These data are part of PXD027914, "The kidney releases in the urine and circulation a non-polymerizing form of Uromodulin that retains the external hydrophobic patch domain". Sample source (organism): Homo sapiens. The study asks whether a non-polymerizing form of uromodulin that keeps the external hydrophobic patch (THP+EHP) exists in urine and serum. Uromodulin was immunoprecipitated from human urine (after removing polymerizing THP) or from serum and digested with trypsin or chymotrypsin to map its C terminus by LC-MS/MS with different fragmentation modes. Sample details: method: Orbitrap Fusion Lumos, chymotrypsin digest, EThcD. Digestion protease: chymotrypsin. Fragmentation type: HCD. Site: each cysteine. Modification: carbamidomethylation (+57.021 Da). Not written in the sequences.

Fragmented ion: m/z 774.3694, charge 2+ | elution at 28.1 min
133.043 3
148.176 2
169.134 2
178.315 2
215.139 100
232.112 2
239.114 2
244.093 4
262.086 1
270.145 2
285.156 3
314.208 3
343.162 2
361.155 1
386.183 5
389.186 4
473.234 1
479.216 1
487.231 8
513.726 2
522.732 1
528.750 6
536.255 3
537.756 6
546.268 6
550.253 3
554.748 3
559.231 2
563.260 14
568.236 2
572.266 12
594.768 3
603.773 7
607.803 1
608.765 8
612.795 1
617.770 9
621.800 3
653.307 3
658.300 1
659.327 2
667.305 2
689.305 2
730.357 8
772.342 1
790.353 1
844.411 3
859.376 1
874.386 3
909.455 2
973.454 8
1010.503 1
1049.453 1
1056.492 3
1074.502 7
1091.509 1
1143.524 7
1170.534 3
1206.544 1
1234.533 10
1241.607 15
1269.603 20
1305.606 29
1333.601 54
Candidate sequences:
- VGQGGARM(ox)AETCVPV: near certain
Modified residues: oxidation on M8; Formula: C62H106N20O22S2; Precursor mass error: +0.7 ppm; Explained intensity: 69%; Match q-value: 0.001; Source protein: Uromodulin (UMOD, P07911); Organism: Homo sapiens; Specificity: one end was not made by the enzyme; Order taken from the database: V1-Q3, G4-A9, P14-V15
Fragment annotation: 133.043: imm. C(cam), 215.139: y2, 262.086: int(TC), 285.156: b3, 314.208: y3, 361.155: int(TCV), 487.231: b10^2, 528.750: b11-H2O^2, 537.756: b11^2, 608.765: b12-H2O^2, 617.770: b12^2, 658.300: b13-H2O^2, 667.305: b13^2, 844.411: b9, 909.455: b10-CH4SO, 973.454: b10, 1010.503: b11-CH4SO, 1056.492: b11-H2O, 1074.502: b11, 1170.534: b12-CH4SO, 1206.544: a12, 1234.533: b12, 1269.603: b13-CH4SO, 1305.606: a13, 1333.601: b13